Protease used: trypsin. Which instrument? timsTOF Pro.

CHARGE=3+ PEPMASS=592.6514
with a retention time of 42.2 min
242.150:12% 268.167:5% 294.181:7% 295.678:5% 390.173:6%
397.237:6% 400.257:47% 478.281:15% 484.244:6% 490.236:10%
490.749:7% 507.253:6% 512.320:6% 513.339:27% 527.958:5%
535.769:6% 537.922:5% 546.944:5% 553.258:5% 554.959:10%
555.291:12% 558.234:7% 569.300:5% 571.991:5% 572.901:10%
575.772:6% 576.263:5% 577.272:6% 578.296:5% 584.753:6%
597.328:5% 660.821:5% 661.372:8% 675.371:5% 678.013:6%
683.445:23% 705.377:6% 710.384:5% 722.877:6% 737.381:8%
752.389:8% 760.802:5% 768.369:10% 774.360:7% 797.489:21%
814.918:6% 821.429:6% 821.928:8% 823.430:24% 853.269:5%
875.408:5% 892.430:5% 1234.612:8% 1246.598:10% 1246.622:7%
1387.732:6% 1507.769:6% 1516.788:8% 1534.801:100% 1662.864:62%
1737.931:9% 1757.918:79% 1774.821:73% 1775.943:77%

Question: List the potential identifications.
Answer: IQFREM[+15.9949]ASNGLIPGVK
Probability: 99%

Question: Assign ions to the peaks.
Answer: [(1534.801, "y14"), (1775.943, "p"), (1662.864, "y15"), (400.257, "y4"), (513.339, "y5"), (823.430, "y15-NH3++"), (683.445, "y7"), (797.489, "y8"), (478.281, "y10++"), (555.291, "y15+++ iso1"), (242.150, "b2"), (490.236, "b8++"), (554.959, "y15+++"), (1246.598, "b11-NH3"), (737.381, "b13++"), (1516.788, "y14-H2O"), (1387.732, "y13"), (575.772, "b10++"), (268.167, "internal IPG"), (875.408, "b7-NH3"), (892.430, "b7")]